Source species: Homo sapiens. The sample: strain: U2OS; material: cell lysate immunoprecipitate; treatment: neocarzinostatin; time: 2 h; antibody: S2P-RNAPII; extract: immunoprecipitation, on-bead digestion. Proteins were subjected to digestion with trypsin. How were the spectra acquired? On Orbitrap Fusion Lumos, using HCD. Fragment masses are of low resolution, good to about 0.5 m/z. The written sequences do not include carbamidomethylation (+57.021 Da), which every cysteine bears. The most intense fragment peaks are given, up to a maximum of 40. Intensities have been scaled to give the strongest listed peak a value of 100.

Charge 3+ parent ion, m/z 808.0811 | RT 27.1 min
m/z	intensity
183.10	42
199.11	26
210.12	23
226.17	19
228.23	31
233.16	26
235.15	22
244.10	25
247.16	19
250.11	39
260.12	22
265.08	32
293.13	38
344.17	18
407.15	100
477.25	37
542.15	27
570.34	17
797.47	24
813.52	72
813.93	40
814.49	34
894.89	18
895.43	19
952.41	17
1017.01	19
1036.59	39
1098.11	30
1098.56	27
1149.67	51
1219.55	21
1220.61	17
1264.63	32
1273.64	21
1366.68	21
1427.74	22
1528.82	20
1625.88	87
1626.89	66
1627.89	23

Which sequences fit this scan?
KVYENYPTYDLTERKDFIK
Reliability: firm, 99%

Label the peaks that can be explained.
ion	m/z
y2	260.12
y3	407.15
y8	1036.59
y9	1149.67
y10	1264.63
y11	1427.74
y12	1528.82
y13	1625.88
y13^2	813.52
y14^2	895.43
y15^2	952.41
y17^2	1098.11
b2	228.23
b6	797.47
b10	1273.64
b2-H2O	210.12
y13+i	1626.89